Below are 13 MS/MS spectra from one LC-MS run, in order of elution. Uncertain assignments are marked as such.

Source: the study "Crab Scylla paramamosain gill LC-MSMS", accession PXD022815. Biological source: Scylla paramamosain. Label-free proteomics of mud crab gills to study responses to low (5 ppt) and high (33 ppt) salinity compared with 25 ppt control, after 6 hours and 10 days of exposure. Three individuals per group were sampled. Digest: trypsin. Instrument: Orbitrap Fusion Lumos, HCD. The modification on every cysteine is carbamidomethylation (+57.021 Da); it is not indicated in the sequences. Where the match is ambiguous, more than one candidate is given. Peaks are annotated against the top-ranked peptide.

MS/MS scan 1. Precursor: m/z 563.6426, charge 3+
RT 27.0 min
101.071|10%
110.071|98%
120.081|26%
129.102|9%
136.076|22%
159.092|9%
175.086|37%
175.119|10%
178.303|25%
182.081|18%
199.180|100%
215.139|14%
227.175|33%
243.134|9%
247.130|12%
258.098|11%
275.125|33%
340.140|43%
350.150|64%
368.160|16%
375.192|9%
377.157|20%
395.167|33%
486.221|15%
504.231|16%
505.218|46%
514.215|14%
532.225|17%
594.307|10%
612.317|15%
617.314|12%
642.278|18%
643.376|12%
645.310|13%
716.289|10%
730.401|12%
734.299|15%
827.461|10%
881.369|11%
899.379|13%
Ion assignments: 643.38 (y6); 827.46 (y8 +PS); 612.32 (b5); 375.19 (b6 2+ +H); 129.10 (y1-H2O); 594.31 (b5-H2O); 101.07 (Q immonium); 110.07 (H immonium)
Assignment: HM[Oxidation]ITIHLPSPVTAQK
Estimated probability: 0.75

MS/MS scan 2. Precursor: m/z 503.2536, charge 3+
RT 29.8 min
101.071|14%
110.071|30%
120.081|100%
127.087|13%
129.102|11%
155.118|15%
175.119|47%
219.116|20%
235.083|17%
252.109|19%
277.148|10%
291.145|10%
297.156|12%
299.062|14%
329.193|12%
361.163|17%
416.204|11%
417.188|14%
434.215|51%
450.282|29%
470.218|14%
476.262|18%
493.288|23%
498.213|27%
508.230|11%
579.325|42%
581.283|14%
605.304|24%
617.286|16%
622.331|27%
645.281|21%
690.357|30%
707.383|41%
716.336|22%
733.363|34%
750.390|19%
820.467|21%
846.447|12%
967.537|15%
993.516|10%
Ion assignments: 175.12 (y1 +R); 493.29 (y3 +FK[Carbamyl]); 622.33 (y4 +E); 750.39 (y5 +Q); 498.21 (b4); 645.28 (b5 +F); 329.19 (y2-NH3); 476.26 (y3-NH3); 605.30 (y4-NH3); 733.36 (y5-NH3); 846.45 (y6-NH3); 993.52 (y7-NH3); 297.16 (b3-CH4SO); 434.22 (b4-CH4SO); 581.28 (b5-CH4SO); 219.12 (a2); 470.22 (a4); 617.29 (a5); 252.11 (int NH); 101.07 (Q immonium); 110.07 (H immonium); 120.08 (F immonium)
Assignment: M[Oxidation]VNHFLQEFK[Carbamyl]R
Estimated probability: 0.90

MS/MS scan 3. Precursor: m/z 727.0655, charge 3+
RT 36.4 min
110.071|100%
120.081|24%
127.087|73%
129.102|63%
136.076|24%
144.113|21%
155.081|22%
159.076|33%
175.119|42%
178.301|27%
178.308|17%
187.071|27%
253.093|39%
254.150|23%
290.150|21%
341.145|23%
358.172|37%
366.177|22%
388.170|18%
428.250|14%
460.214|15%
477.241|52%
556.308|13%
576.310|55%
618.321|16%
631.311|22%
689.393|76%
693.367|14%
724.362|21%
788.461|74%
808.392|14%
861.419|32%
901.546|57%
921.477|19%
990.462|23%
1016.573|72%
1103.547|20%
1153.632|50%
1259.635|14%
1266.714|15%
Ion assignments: 175.12 (y1 +R); 477.24 (y5); 576.31 (y6 +V); 689.39 (y7 +L); 788.46 (y8 +V); 901.55 (y9 +I); 1016.57 (y10 +D); 1153.63 (y11 +H); 1266.71 (y12 +I); 187.07 (b2 +DA); 358.17 (b3 +K[Carbamyl]); 460.21 (y5-NH3); 341.15 (b3-NH3); 631.31 (b11-NH3 2+); 159.08 (a2); 253.09 (int HD); 366.18 (int IHD); 428.25 (int LDKA); 110.07 (H immonium)
Assignment: DAK[Carbamyl]LDKAQIHDIVLVGGSTR
Estimated probability: 0.90

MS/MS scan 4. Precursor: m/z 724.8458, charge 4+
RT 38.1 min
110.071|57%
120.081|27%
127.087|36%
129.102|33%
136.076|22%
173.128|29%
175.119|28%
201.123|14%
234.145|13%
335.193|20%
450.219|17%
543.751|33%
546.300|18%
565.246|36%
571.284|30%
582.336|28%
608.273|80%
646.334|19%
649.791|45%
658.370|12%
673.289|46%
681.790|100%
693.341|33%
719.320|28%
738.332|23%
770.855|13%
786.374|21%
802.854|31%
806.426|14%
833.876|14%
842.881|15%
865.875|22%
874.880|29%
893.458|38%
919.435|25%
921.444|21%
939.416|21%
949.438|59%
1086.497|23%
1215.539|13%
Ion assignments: none made
Assignment: none found

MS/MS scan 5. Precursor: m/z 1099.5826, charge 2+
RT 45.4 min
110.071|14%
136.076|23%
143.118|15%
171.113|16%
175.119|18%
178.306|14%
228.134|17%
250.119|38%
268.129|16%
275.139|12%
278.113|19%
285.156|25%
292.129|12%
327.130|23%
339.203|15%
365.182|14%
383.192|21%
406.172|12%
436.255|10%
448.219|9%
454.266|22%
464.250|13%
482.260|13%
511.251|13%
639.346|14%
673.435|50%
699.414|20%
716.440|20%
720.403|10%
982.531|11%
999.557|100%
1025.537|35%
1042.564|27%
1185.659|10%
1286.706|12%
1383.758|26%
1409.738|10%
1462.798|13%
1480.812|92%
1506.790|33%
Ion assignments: none made
Assignment: no confident match

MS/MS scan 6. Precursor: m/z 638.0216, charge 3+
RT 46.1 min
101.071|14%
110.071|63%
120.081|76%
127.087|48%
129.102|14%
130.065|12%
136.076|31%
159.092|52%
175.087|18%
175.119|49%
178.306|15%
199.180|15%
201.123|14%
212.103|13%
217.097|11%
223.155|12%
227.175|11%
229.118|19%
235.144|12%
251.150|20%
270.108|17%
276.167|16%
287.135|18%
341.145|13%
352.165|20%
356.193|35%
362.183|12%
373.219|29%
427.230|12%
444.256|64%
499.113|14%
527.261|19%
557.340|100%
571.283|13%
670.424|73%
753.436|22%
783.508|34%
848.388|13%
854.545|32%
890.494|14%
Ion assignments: 175.12 (y1 +R); 276.17 (y2 +T); 373.22 (y3 +P); 444.26 (y4 +A); 557.34 (y5 +L); 670.42 (y6 +I); 783.51 (y7 +L); 854.55 (y8 +A); 229.12 (b2 +ID); 356.19 (y3-NH3); 427.23 (y4-NH3); 201.12 (a2); 199.18 (int LI-CO); 227.18 (int LI); 101.07 (Q immonium)
Assignment: IDVK[Carbamyl]SNETQALILAPTR
Estimated probability: 0.90

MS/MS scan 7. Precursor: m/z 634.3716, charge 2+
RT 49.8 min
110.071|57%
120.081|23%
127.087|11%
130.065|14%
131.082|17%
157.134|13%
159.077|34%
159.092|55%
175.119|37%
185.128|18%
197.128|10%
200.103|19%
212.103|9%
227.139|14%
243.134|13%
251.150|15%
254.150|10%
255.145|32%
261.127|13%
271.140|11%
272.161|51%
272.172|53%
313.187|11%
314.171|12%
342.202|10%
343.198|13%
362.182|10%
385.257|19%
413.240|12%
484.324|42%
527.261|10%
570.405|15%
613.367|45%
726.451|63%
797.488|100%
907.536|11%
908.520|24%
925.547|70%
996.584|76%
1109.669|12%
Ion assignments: 175.12 (y1 +R); 272.17 (y2 +P); 385.26 (y3 +I); 484.32 (y4 +V); 613.37 (y5 +E); 726.45 (y6 +L); 797.49 (y7 +A); 925.55 (y8 +Q); 1109.67 (y10 +LA); 159.08 (b2 +SA); 272.16 (b3 +L); 343.20 (b4 +A); 255.15 (y2-NH3); 907.54 (y8-H2O); 908.52 (y8-NH3); 254.15 (b3-H2O); 131.08 (a2); 157.13 (int AL-CO); 185.13 (int AL); 200.10 (int AQ); 243.13 (int LE); 271.14 (int AQA); 313.19 (int LAQ); 314.17 (int ALE); 342.20 (int LEV); 413.24 (int ALEV)
Assignment: SALAQALEVIPR
Estimated probability: 0.99

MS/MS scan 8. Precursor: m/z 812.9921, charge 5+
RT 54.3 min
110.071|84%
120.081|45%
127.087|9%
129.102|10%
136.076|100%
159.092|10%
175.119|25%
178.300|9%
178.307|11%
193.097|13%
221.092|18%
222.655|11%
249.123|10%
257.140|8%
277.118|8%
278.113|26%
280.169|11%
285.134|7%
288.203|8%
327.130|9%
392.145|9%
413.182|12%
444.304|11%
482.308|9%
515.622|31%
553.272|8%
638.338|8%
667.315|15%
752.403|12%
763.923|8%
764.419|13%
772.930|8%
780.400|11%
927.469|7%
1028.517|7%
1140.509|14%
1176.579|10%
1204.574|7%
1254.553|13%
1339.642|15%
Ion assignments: 175.12 (y1 +R); 288.20 (y2 +I); 444.30 (y3 +R); 222.66 (y3 2+); 280.17 (y4 2+ +D); 221.09 (b2 +YG); 278.11 (b3 +G); 1140.51 (b10); 1254.55 (b11 +N); 193.10 (a2); 249.12 (int FE-CO); 257.14 (int HF-CO); 277.12 (int FE); 285.13 (int HF); 327.13 (int PDN); 392.15 (int FED); 553.27 (int PSRPD); 667.32 (int PSRPDN); 110.07 (H immonium); 120.08 (F immonium); 136.08 (Y immonium)
Assignment: YGGYFPSRPDNIHFEDVDGVADIRDM[Oxidation]LLYEDRIR at M+1
Estimated probability: 0.90

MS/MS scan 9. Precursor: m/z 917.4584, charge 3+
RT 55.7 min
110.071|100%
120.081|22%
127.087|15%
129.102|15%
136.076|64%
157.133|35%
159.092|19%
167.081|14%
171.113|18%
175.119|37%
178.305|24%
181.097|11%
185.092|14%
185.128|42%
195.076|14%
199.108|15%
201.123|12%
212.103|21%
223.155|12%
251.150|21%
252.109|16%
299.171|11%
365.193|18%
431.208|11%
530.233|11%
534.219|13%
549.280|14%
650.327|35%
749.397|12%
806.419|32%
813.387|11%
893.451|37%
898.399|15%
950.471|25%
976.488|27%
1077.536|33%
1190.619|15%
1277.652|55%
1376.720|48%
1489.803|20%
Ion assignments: 175.12 (y1 +R); 549.28 (y4 +TCL); 650.33 (y5 +T); 749.40 (y6 +V); 806.42 (y7 +G); 893.45 (y8 +S); 185.13 (b2 +LA); 299.17 (b3 +N); 431.21 (y3-NH3); 976.49 (y9-CH4SO); 1077.54 (y10-CH4SO); 1190.62 (y11-CH4SO); 1277.65 (y12-CH4SO); 1376.72 (y13-CH4SO); 1489.80 (y14-CH4SO); 157.13 (a2); 171.11 (int PT-CO); 181.10 (int PT-H2O); 199.11 (int PT); 201.12 (int SL); 212.10 (int NP); 223.16 (int HL-CO); 251.15 (int HL); 252.11 (int NH); 365.19 (int LNH); 534.22 (int PTYGD); 110.07 (H immonium); 136.08 (Y immonium)
Assignment: LANPTYGDLNHLVSLTM[Oxidation]SGVTTCLR at M+1
Estimated probability: 0.85

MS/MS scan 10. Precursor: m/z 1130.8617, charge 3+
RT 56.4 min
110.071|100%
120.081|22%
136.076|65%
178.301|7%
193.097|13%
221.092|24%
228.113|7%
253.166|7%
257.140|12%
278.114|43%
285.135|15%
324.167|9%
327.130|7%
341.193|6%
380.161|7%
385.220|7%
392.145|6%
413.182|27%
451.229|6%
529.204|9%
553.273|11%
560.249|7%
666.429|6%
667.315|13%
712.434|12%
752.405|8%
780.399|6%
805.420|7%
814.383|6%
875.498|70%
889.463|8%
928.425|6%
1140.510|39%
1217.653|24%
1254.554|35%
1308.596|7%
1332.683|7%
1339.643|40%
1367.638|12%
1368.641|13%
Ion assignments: 221.09 (b2 +YG); 278.11 (b3 +G); 928.43 (b8); 1140.51 (b10 +PD); 1254.55 (b11 +N); 1367.64 (b12 +I); 875.50 (y7-CH4SO); 1217.65 (y11-CH4SO); 1332.68 (y12-CH4SO); 193.10 (a2); 1339.64 (a12); 257.14 (int HF-CO); 285.14 (int HF); 327.13 (int PDN); 341.19 (int PSR); 385.22 (int DIR); 392.15 (int FED); 529.20 (int HFED); 553.27 (int PSRPD); 667.32 (int PSRPDN); 110.07 (H immonium); 120.08 (F immonium); 136.08 (Y immonium); 1368.64 (b12 isotope)
Assignment: YGGYFPSRPDNIHFEDVDGVADIRDM[Oxidation]LLY
Estimated probability: 0.60

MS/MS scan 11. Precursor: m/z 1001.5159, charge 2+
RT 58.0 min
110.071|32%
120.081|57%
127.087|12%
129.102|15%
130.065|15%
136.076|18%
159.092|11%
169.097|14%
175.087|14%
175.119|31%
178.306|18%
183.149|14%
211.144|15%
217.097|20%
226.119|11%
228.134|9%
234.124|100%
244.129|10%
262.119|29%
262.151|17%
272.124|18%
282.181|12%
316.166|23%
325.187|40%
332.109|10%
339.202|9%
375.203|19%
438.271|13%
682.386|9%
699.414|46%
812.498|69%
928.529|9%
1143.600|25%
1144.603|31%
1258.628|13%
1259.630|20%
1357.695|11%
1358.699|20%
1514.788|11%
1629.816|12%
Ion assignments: 175.12 (y1 +R); 262.15 (y2 +S); 699.41 (y6); 812.50 (y7 +L); 1143.60 (y10 +SED); 1258.63 (y11 +D); 1357.70 (y12 +V); 262.12 (b2 +NF); 375.20 (b3 +L); 682.39 (y6-NH3); 234.12 (a2); 183.15 (int LP-CO); 211.14 (int LP); 228.13 (int LN); 325.19 (int PLN); 332.11 (int DSE); 438.27 (int LPLN); 120.08 (F immonium); 1144.60 (y10 isotope); 1259.63 (y11 isotope)
Assignment: NFLNGVVDSEDLPLNISR
Estimated probability: 0.99

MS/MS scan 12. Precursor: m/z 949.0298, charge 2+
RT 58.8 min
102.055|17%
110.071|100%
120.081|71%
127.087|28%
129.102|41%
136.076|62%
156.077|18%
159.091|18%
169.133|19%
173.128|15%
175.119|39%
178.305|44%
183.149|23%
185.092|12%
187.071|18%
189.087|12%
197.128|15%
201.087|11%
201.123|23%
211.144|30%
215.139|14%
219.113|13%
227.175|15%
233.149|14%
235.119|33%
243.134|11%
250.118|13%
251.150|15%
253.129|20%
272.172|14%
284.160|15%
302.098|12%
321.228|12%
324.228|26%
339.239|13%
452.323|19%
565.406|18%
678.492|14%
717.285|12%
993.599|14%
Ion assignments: 233.15 (y2 +TL); 339.24 (b3 +KPL); 452.32 (b4 +L); 565.41 (b5 +I); 678.49 (b6 +I); 993.60 (b9 +AED); 215.14 (y2-H2O); 321.23 (b3-H2O); 102.06 (E immonium)
Assignment: KPLLIIAEDVDGEALSTL
Estimated probability: 0.90

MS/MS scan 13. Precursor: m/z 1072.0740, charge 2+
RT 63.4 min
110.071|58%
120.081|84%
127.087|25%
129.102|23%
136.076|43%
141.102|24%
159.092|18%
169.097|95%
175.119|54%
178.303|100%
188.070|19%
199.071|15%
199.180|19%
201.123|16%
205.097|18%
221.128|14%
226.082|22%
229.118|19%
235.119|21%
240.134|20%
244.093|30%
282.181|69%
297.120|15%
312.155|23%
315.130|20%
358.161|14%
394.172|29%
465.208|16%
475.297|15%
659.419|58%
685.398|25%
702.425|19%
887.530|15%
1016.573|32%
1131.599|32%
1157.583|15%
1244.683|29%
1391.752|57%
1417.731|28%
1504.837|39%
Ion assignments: none made
Assignment: none found